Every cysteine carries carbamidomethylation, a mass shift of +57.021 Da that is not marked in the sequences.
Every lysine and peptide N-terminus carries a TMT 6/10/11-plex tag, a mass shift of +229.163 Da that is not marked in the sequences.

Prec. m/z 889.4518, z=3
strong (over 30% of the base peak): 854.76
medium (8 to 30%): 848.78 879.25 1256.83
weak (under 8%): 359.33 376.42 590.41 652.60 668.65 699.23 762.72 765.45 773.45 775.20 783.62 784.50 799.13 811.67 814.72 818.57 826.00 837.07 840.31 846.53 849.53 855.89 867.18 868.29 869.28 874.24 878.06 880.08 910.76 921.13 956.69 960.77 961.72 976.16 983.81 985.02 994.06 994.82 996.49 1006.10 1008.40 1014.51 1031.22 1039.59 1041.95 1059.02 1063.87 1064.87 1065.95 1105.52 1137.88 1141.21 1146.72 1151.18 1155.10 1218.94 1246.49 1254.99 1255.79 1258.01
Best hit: EVMQEVAQLSQFDEELYK plus a sodium ion in place of a proton (+21.982 Da), site not determined (toss-up)
Observed mass: 2665.334 Da
Peaks accounted for:
mz,ion
879.25,b13^2
1039.59,y15^2

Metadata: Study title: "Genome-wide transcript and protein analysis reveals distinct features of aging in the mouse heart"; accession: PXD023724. This one is from Mus musculus. Whole hearts lysed in SDS buffer, reduced/alkylated, methanol/chloroform precipitated, Lys-C/trypsin digested, TMT 10-plex labelled, basic reversed-phase fractionated into 24 fractions, LC-MS/MS on Orbitrap Fusion. Sample conditions: strain: Diversity Outbred; material: heart; mixed in run: 10 mice of ages 6, 12 and 18 months, both sexes. Peptides were generated by digestion with trypsin. Tandem mass spectra were obtained on Orbitrap Fusion by means of CID fragmentation. The fragment scans are low resolution (about ±0.5 m/z).